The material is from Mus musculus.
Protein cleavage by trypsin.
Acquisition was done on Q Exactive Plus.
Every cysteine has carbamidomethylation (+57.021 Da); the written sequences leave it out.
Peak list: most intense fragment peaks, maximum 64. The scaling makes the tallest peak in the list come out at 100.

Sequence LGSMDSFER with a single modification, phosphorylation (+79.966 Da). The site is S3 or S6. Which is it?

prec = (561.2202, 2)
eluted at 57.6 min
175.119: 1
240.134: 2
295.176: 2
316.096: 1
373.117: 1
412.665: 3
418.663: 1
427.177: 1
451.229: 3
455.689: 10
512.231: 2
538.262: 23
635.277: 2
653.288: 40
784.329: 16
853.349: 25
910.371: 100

The observation of y4 at 538.262, y5 at 653.288 and y6 at 784.329 is consistent with S3 and inconsistent with S6. Assigned site S3: LGS(+79.97)MDSFER.

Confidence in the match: almost certain
Assignments:
m/z 910.37: y8-H3PO4
m/z 653.29: y5
m/z 853.35: y7-H3PO4
m/z 538.26: y4
m/z 784.33: y6
m/z 455.69: y8-H3PO4++
m/z 451.23: y3
m/z 512.23: prec-H3PO4++
m/z 635.28: y5-H2O
m/z 240.13: b3-H3PO4
m/z 175.12: y1
m/z 427.18: y7-H3PO4++